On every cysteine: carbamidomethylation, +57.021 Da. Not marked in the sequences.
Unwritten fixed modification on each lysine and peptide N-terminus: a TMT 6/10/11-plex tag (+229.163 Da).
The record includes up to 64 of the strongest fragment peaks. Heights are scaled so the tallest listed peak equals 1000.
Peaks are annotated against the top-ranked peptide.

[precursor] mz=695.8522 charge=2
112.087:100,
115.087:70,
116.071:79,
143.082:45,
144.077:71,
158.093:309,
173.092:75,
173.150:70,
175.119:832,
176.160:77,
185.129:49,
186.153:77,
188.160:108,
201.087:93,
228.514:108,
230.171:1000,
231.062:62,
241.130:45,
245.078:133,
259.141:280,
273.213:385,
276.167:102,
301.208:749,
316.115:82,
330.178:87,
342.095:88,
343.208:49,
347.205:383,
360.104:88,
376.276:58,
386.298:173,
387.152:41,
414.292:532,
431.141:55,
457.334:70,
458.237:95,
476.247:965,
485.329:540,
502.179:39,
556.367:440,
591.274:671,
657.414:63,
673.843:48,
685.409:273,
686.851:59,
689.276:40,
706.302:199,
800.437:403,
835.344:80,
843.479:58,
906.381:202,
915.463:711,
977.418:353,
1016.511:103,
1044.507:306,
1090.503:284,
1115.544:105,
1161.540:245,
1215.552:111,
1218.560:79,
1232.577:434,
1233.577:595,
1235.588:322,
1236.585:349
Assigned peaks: 112.087 imm. R-NH3 | 115.087 int AA-CO | 143.082 int AA | 158.093 y1-NH3 | 173.092 int AT | 175.119 y1 | 185.129 int LA | 201.087 int AE | 230.171 tag ion | 231.062 int DD | 245.078 int ED | 259.141 y2-NH3 | 273.213 a1 | 276.167 y2 | 301.208 b1 | 316.115 int AED | 330.178 y3-NH3 | 342.095 int EDD-H2O | 347.205 y3 | 360.104 int EDD | 386.298 a2 | 387.152 int AAED | 414.292 b2 | 431.141 int AEDD | 457.334 a3 | 458.237 y4-H2O | 476.247 y4 | 485.329 b3 | 556.367 b4 | 591.274 y5 | 657.414 a5 | 685.409 b5 | 686.851 prec-H2O^2+ | 689.276 y6-NH3 | 706.302 y6 | 800.437 b6 | 835.344 y7 | 906.381 y8 | 915.463 b7 | 977.418 y9 | 1016.511 a8 | 1044.507 b8 | 1090.503 y10 | 1115.544 b9
Best candidate: ALAAEDDEATR
Estimated probability: 0.99
Other candidates: none found
Modified residues: only the fixed ones; Chemical formula: C54[13C]4H96N15[15N]O23; Precursor mass error: -2.9 ppm; Explained intensity: 80%; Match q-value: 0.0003; Protein: Importin subunit beta-4 (KAP123, P40069); Protein positions: 961-971; Species: Saccharomyces cerevisiae; Residues whose order the peaks leave open: none

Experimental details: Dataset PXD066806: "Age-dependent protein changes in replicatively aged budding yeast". Sample source (organism): Saccharomyces cerevisiae. The sample: strain: BY4743 (diploid); material: isolated nuclei. Peptides were produced with trypsin as the protease. Mass spectrometer: Q Exactive.